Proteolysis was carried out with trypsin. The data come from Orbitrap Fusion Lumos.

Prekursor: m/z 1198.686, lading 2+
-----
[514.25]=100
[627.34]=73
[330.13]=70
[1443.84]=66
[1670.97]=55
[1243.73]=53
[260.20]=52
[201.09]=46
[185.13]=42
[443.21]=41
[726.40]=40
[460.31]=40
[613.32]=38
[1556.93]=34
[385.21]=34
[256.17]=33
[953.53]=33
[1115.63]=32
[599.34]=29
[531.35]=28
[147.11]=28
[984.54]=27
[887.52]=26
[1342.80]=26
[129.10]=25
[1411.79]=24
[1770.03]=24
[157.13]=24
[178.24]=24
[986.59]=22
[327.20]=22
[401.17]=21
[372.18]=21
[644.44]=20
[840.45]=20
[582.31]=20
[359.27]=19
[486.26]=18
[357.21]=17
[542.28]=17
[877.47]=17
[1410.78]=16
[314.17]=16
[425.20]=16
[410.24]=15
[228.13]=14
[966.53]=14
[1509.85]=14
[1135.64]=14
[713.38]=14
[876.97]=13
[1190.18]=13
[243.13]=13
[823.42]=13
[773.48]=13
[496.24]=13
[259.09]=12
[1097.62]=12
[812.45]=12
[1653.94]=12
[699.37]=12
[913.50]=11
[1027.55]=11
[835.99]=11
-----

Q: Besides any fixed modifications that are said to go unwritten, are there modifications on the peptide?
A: No reportable modification.

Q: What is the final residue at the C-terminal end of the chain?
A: Residue: lysine (K).

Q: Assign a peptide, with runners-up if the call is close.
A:
1. AIAEELVNLTVKEVNELATVLK - 99%

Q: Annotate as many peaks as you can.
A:
| m/z | ion |
|---|---|
| 514.25 | b5 |
| 627.34 | b6 |
| 330.13 | int AEE |
| 1443.84 | y13 |
| 1670.97 | y15 |
| 1243.73 | y11 |
| 260.20 | y2 |
| 201.09 | int AE |
| 185.13 | b2 |
| 443.21 | int IAEE |
| 726.40 | b7 |
| 460.31 | y4 |
| 1556.93 | y14 |
| 385.21 | b4 |
| 256.17 | b3 |
| 953.53 | b9 |
| 1115.63 | y10 |
| 599.34 | a6 |
| 531.35 | y5 |
| 147.11 | y1 |
| 887.52 | y8 |
| 1342.80 | y12 |
| 129.10 | y1-H2O |
| 1411.79 | b13 isotope |
| 1770.03 | y16 |
| 157.13 | a2 |
| 986.59 | y9 |
| 327.20 | int LVN |
| 372.18 | int EEL |
| 644.44 | y6 |
| 840.45 | b8 |
| 359.27 | y3 |
| 486.26 | a5 |
| 357.21 | a4 |
| 877.47 | b16++ isotope |
| 1410.78 | b13 |
| 314.17 | int IAE |
| 228.13 | int NL |
| 1509.85 | b14 |
| 1135.64 | b11-H2O |
| 876.97 | b16++ |
| 1190.18 | precursor-NH3++ |
| 243.13 | int EL |
| 823.42 | b8-NH3 |
| 773.48 | y7 |
| 496.24 | b5-H2O |
| 259.09 | int EE |
| 1097.62 | y10-H2O |
| 812.45 | b15++ |
| 1653.94 | y15-NH3 |
| 835.99 | y15++ |